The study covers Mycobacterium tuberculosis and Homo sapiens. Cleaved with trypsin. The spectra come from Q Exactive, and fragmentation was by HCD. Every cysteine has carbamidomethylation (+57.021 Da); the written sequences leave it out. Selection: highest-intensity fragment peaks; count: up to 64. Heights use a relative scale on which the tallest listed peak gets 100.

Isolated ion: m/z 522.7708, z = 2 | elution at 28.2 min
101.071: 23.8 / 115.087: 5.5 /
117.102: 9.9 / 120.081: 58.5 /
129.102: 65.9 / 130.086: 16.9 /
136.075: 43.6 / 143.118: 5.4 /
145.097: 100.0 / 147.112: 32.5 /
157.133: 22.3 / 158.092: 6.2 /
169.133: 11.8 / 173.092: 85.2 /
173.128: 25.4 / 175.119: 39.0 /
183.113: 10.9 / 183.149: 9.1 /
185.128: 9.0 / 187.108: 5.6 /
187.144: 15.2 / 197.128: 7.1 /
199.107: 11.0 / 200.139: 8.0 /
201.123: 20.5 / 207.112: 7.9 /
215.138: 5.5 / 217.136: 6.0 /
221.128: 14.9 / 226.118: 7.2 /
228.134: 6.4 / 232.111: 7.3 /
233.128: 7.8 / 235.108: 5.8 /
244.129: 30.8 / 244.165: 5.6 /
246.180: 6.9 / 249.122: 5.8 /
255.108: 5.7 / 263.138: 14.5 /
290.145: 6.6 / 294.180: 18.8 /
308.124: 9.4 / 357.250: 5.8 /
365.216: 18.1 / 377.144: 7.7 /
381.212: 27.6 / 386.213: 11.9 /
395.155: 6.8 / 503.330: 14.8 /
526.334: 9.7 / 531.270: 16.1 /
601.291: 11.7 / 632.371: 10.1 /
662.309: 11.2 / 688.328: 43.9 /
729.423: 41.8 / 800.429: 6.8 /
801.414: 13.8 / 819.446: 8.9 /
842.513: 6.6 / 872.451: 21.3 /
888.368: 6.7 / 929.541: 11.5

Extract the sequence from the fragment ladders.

The precursor appears at m/z 522.7708 with charge 2+; its neutral mass is 1043.527 Da.

The y ions, taken from the C-terminus, build up from water plus a proton (19.018):
y1 147.112: +128.094 = K
y2 294.180: +147.068 = F
y3 381.212: +87.032 = S
y5 601.291: +220.079 = a gap that could be G + Y
y6 688.328: +87.037 = S
y7 801.414: +113.086 = L/I
y8 872.451: +71.037 = A
Final y -> MH+: 172.08 = a gap that could be A + T

b ions, from the N-terminus, starting at a proton (1.007):
b2 173.092: +172.085 = a gap that could be A + T
b3 244.129: +71.037 = A

Partial sequence: <172.085>ALS<220.079>SFK. L = Leu or Ile.

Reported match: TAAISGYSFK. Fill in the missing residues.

- TA: calculated 172.085, observed 172.085
- GY: calculated 220.085, observed 220.079
Its calculated mass is 1043.529 Da, and the precursor gives 1043.527.

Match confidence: 99%
Assigned peaks: 147.11 is y1 | 294.18 is y2 | 381.21 is y3 | 601.29 is y5 | 688.33 is y6 | 801.41 is y7 | 872.45 is y8 | 173.09 is b2 | 244.13 is b3 | 129.10 is y1-H2O | 130.09 is y1-NH3 | 226.12 is b3-H2O | 145.10 is a2 | 157.13 is int(AI-CO) | 185.13 is int(AI) | 207.11 is int(SF-CO) | 235.11 is int(SF) | 308.12 is int(SGY) | 395.16 is int(SGYS) | 120.08 is Imm-F | 136.08 is Imm-Y
Probable second peptide in the scan: ISLPESLKR, charge 2, m/z 521.82; its peaks: 175.12 is y1 | 201.12 is b2 | 503.33 is y4 | 632.37 is y5 | 729.42 is y6 | 842.51 is y7 | 929.54 is y8